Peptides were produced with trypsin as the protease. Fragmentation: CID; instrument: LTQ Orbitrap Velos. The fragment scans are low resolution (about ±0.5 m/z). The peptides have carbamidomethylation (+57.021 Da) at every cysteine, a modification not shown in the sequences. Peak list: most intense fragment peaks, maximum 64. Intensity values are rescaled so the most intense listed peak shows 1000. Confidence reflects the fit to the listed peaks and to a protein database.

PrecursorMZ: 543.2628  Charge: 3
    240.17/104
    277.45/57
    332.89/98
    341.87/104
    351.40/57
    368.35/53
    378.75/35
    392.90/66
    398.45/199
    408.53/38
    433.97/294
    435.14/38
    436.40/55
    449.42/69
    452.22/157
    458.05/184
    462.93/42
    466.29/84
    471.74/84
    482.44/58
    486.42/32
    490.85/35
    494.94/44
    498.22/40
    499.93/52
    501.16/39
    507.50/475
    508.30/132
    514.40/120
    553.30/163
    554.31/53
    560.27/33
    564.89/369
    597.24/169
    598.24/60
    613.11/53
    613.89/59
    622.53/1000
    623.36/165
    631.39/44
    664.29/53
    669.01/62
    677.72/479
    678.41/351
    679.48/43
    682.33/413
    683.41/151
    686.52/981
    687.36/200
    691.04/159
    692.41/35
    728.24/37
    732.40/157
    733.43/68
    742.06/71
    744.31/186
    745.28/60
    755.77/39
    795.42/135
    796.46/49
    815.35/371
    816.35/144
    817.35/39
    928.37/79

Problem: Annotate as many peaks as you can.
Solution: 240.17 = b2-NH3, 341.87 = y5^2+, 398.45 = y6^2+, 433.97 = y7^2+, 458.05 = y11^3+, 466.29 = y3, 507.50 = y8^2+, 553.30 = y4, 554.31 = y4 iso1, 564.89 = y9^2+, 597.24 = b5-H2O, 622.53 = y10^2+, 664.29 = y5-H2O, 682.33 = y5, 683.41 = y5 iso1, 686.52 = y11^2+, 744.31 = b6-H2O, 795.42 = y6, 796.46 = y6 iso1, 815.35 = b7-H2O, 816.35 = b7-H2O iso1

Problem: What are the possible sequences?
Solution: QQQDDFAIESYKR (confident)

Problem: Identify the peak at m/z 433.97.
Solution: The ion y7^2+ gives the peak at m/z 433.97; it corresponds to the last 7 residues (AIESYKR), charge 2+.